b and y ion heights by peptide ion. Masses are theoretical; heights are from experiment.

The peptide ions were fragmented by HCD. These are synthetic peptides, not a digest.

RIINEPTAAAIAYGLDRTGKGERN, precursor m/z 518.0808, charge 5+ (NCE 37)
(133.061,28) = y1+
(270.192,14) = b2+
(289.162,8) = y2+
(383.277,19) = b3+
(412.735,4) = b7++
(455.901,8) = y12+++
(459.249,25) = y8++
(475.226,5) = y4+
(479.580,2) = y13+++
(497.319,47) = b4+
(516.763,11) = y9++
(517.274,7) = y14+++
(564.632,2) = y16+++
(573.305,14) = y10++
(601.815,100) = y11++
(609.336,8) = b17+++
(626.362,64) = b5+
(660.342,4) = y6+
(683.347,77) = y12++
(718.866,79) = y13++
(761.390,5) = y7+
(775.408,24) = y14++
(810.926,17) = y15++
(846.445,14) = y16++
(881.963,8) = y17++
(895.500,4) = b8+
(932.487,6) = y18++

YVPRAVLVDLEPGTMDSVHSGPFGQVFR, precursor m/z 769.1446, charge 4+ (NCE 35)
(175.119,20) = y1+
(263.139,16) = b2+
(322.187,8) = y2+
(400.245,1) = b7++
(421.256,5) = y3+
(425.732,3) = y7++
(507.293,2) = b9++
(516.293,3) = b4+
(549.314,3) = y4+
(566.288,18) = y10++
(587.330,2) = b5+
(606.336,12) = y5+
(606.958,6) = y17+++
(659.339,6) = y12++
(686.398,8) = b6+
(716.852,9) = y13++
(782.372,6) = y14++
(799.482,20) = b7+
(832.896,7) = y15++
(850.457,19) = y7+
(861.407,15) = y16++
(898.551,11) = b8+
(905.462,2) = y25+++
(907.478,45) = y8+
(909.933,37) = y17++
(974.455,2) = y18++
(994.510,66) = y9+
(1013.578,100) = b9+
(1126.662,12) = b10+
(1131.569,48) = y10+
(1230.638,6) = y11+
(1255.704,24) = b11+
(1317.670,11) = y12+
(1432.697,6) = y13+
(1721.806,1) = y16+

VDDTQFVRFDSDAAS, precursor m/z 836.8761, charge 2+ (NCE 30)
(106.050,22) = y1+
(177.087,53) = y2+
(215.103,67) = b2+
(248.124,6) = y3+
(330.130,66) = b3+
(363.151,3) = y4+
(431.177,48) = b4+
(481.241,6) = b8++
(559.236,32) = b5+
(612.288,9) = b10++
(655.804,6) = b11++
(706.304,45) = b6+
(713.318,57) = b12++
(748.836,17) = b13++
(805.373,19) = b7+
(868.380,100) = y8+
(961.474,53) = b8+
(967.448,56) = y9+
(1108.542,22) = b9+
(1114.516,87) = y10+
(1223.569,48) = b10+
(1242.575,30) = y11+
(1310.601,16) = b11+
(1343.623,11) = y12+
(1425.628,82) = b12+
(1458.650,15) = y13+
(1496.665,45) = b13+
(1573.677,6) = y14+